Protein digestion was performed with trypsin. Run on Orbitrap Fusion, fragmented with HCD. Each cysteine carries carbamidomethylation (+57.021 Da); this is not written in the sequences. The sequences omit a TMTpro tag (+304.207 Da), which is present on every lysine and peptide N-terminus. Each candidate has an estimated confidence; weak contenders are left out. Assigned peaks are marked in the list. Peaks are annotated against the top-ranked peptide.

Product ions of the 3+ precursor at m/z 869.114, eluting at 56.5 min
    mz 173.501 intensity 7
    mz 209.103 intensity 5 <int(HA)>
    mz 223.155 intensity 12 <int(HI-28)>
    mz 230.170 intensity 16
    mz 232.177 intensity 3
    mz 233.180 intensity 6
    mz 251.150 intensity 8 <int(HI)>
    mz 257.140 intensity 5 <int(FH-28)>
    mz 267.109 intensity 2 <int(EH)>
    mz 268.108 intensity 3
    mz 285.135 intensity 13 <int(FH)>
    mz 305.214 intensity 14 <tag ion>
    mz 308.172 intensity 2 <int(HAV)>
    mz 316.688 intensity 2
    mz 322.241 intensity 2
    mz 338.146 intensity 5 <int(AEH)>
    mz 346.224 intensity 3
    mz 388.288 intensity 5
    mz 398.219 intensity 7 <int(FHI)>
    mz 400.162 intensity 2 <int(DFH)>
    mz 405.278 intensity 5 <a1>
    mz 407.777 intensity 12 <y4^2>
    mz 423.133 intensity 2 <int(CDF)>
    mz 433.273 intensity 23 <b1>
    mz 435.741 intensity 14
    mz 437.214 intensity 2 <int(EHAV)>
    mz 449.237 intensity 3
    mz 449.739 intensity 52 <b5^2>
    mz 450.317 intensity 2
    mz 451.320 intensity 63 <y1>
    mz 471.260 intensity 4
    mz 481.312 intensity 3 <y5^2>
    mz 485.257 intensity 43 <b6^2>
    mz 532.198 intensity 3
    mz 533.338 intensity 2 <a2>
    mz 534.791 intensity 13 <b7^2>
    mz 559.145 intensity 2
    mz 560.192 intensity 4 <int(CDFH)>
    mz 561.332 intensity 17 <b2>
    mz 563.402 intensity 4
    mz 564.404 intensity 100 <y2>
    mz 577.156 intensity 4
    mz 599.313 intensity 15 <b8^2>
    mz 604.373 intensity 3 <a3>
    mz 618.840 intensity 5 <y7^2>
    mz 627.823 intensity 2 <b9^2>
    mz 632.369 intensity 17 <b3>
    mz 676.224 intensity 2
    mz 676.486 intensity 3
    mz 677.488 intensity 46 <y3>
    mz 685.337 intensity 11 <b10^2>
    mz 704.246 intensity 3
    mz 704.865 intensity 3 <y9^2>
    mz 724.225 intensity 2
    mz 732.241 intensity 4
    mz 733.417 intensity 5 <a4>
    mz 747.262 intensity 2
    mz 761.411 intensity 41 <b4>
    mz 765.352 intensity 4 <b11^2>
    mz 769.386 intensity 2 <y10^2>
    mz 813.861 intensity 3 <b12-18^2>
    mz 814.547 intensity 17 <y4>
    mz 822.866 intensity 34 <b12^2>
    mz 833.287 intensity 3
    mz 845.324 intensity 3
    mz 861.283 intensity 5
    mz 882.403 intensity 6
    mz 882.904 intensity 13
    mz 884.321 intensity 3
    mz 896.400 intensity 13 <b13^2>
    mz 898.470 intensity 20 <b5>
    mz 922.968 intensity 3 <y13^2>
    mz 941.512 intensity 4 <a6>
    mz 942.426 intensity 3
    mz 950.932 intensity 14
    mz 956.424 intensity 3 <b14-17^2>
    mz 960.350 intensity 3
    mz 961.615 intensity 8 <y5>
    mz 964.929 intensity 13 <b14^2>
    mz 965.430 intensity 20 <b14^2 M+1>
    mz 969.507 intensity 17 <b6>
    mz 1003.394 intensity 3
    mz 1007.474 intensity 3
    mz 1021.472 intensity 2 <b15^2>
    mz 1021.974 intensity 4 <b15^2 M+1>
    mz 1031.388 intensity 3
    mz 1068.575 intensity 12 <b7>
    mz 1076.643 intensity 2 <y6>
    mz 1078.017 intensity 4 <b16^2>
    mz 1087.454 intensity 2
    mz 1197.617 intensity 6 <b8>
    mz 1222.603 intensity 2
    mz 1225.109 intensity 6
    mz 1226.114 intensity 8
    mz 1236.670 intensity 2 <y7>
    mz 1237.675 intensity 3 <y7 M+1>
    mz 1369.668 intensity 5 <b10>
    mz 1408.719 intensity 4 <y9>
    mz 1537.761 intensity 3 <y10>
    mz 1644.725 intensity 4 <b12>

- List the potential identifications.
  QQAEHAVEGDCDFHILK, probability 99%

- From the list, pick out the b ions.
  b1, b2, b3, b4, b5, b6, b7, b8, b9, b10, b11, b12, b13, b14, b15 and b16.

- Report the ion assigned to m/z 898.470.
  The annotation at m/z 898.470 is b5, which stands for the first 5 residues (QQAEH), charge 1+.

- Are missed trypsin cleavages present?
  No.

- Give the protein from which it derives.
  Alpha-2-HS-glycoprotein (Ahsg, P24090), residues 104 to 120.